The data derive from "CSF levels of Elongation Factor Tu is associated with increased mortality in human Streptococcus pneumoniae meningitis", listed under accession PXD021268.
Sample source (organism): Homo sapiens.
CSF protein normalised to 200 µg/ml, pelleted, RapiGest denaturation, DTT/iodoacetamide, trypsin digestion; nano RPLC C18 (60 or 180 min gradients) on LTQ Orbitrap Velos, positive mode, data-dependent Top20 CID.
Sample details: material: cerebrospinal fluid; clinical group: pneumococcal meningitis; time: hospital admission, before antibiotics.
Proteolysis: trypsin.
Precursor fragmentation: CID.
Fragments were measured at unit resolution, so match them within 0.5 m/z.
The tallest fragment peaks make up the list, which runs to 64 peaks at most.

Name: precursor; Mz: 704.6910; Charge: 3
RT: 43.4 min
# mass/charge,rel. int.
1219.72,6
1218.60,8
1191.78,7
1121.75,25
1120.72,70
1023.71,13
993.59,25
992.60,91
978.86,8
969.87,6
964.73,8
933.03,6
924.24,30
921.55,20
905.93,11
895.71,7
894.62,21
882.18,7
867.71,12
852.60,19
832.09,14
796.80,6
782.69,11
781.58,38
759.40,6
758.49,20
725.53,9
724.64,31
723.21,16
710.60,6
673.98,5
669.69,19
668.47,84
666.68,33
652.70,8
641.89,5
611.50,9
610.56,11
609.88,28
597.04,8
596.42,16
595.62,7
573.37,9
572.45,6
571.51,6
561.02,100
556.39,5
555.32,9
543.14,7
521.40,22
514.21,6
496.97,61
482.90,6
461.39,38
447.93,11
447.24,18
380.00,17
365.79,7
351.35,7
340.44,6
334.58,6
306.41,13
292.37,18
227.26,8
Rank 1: (+57.02)-RHPYFYAPELLFFAKR, probability 55%; or RH(+57.02)PYFYAPELLFFAKR, probability 30%
Too few site-determining ions to place the modification firmly.
Source protein: Albumin (ALB, P02768) | Organism: Homo sapiens | Observed mass: 2111.051 Da
Interpreted peaks (first sequence):
306.41	b(4)(2+)
351.35	b(2)
380.00	b(5)(2+)
447.93	y(7)(2+)
461.39	b(6)(2+)
496.97	b(7)(2+)
521.40	y(4)
561.02	y(9)(2+)
596.42	y(10)(2+)
609.88	b(9)(2+)
666.68	b(10)(2+)
668.47	y(5)
723.21	b(11)(2+)
758.49	b(5)
759.40	b(5)+i
781.58	y(6)
782.69	y(6)+i
894.62	y(7)
895.71	y(7)+i
905.93	b(14)(2+)
921.55	b(6)
969.87	b(15)(2+)
992.60	b(7)
993.59	b(7)+i
1023.71	y(8)
1120.72	y(9)
1121.75	y(9)+i
1191.78	y(10)
1218.60	b(9)
1219.72	b(9)+i